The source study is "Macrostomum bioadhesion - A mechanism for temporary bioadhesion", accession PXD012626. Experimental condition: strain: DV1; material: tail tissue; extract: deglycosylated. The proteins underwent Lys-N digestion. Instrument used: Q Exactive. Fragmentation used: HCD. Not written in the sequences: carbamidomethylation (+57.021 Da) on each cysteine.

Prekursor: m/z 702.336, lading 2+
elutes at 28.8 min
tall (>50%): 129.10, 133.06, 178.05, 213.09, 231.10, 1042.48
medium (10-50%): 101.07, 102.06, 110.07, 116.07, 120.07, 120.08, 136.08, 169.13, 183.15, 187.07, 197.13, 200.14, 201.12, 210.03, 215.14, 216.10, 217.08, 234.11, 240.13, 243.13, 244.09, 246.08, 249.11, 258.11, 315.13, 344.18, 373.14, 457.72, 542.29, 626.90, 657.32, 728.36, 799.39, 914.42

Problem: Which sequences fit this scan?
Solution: KENAVDAADQLET, 0.99

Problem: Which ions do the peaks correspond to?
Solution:
120.07 y1+
249.11 y2+
542.29 b5+
657.32 b6+
728.36 b7+
799.39 b8+
914.42 b9+
457.72 b9++
1042.48 b10+
102.06 y1-H2O+
231.10 y2-H2O+
344.18 y3-H2O+
240.13 b2-H2O+
258.11 DAA internal
315.13 ENA internal
373.14 DAAD internal
101.07 immonium Q

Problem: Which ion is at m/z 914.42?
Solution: The ion b9+ gives the peak at m/z 914.42; it corresponds to the first 9 residues (KENAVDAAD), charge 1+.